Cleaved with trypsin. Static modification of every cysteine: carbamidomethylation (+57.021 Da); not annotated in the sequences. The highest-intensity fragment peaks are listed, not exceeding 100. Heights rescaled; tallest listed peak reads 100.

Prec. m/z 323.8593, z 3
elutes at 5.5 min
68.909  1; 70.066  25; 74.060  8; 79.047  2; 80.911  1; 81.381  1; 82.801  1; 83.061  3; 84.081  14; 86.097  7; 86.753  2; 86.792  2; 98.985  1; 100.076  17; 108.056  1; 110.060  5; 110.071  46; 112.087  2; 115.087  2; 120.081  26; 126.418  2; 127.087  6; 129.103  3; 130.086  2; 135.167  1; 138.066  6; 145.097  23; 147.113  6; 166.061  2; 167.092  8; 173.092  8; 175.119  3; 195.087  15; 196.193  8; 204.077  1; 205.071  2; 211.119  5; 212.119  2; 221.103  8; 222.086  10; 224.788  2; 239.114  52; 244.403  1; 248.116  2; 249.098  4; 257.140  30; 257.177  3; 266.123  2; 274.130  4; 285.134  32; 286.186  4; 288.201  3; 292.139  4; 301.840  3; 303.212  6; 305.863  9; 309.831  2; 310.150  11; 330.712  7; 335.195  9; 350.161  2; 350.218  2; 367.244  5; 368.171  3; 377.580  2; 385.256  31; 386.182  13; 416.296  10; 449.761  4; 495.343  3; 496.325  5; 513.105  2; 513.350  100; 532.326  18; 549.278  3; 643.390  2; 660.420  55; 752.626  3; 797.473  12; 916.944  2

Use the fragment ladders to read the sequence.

With a charge of 3+, the precursor at m/z 323.8593 amounts to 968.556 Da as a neutral molecule.

y ions in order from the C-terminus, measured from water plus a proton (19.018):
y1 147.113: +128.095 = K
y2 303.212: +156.099 = R
y3 416.296: +113.084 = L/I
y4 513.350: +97.054 = P
y5 660.420: +147.070 = F
y6 797.473: +137.053 = H
Going from the last y ion to the whole peptide (MH+): 172.09 = a gap, perhaps A + T

Take a proton (1.007) as the start and read the b series from the N-terminus:
b2 173.092: +172.085 = a gap, perhaps A + T
b3 310.150: +137.058 = H

Partial sequence: <gap 172.085>HFPLRK. I and L are not distinguished.

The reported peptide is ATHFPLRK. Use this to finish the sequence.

172.085 = AT (calculated 172.085)
Calculated mass 968.556 Da; observed 968.556 Da.

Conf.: 0.99
Identified fragments:
imm P	70.066
y(1) 2+	74.060
imm K-NH3	84.081
imm L/I	86.097
imm H	110.071
imm R-NH3	112.087
imm F	120.081
y(1)-H2O	129.103
y(1)-NH3	130.086
a(2)	145.097
y(1)	147.113
b(2)	173.092
int(TH-CO)	211.119
int(TH-H2O)	221.103
int(TH)	239.114
int(HF-CO)	257.140
y(4) 2+	257.177
int(HF)	285.134
y(2)-NH3	286.186
b(3)-H2O	292.139
y(2)	303.212
b(3)	310.150
y(5) 2+	330.712
int(PLR)	367.244
int(THF-H2O)	368.171
int(THF)	386.182
y(3)	416.296
y(7) 2+	449.761
y(4)-NH3	496.325
y(4)	513.350
y(5)-NH3	643.390
y(5)	660.420
y(6)	797.473